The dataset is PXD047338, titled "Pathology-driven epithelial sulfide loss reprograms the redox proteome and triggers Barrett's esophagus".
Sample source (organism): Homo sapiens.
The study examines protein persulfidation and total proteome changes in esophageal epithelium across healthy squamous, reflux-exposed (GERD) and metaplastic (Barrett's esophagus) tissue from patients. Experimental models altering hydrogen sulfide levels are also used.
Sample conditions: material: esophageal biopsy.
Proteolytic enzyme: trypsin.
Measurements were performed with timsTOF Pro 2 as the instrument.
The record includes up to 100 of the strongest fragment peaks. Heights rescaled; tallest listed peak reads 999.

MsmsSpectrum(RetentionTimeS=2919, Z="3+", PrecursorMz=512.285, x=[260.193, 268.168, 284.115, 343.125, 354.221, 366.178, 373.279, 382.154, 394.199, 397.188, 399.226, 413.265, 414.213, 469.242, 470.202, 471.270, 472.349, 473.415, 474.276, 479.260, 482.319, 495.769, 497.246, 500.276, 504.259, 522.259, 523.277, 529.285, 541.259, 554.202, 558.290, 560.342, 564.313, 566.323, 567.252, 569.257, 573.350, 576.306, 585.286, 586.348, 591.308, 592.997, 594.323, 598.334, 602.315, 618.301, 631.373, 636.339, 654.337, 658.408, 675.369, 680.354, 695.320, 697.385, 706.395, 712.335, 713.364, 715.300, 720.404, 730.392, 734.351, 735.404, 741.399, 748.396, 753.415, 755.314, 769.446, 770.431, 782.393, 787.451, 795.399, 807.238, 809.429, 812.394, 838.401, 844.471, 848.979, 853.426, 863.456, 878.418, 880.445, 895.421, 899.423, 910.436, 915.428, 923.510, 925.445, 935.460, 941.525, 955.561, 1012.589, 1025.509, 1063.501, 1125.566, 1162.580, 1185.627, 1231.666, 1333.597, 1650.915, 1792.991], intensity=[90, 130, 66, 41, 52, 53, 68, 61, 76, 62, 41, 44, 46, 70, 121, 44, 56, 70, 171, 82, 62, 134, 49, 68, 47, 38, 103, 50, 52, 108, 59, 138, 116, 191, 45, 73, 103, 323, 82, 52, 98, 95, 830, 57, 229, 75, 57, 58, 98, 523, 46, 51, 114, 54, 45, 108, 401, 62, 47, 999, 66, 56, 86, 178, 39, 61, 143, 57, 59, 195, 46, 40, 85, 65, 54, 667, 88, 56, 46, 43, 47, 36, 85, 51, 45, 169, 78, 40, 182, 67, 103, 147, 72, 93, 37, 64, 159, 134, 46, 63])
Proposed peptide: [-18.0106]-EVAKPSPGEGEVLLK
Reliability: fair, 65%
Not ruled out: n/a
Annotated peaks:
m/z 260.19: y2+
m/z 373.28: y3+
m/z 471.27: y9++
m/z 472.35: y4+
m/z 566.32: a6+
m/z 569.26: internal-PGEGEV
m/z 576.31: b6-H2O+
m/z 594.32: b6+
m/z 658.41: y6+
m/z 720.40: a8+
m/z 730.39: b8-H2O+
m/z 748.40: b8+
m/z 769.45: y7-H2O+
m/z 770.43: y7-NH3+
m/z 787.45: y7+
m/z 844.47: y8+
m/z 923.51: y9-H2O+
m/z 941.53: y9+
m/z 1063.50: b11+
m/z 1162.58: b12+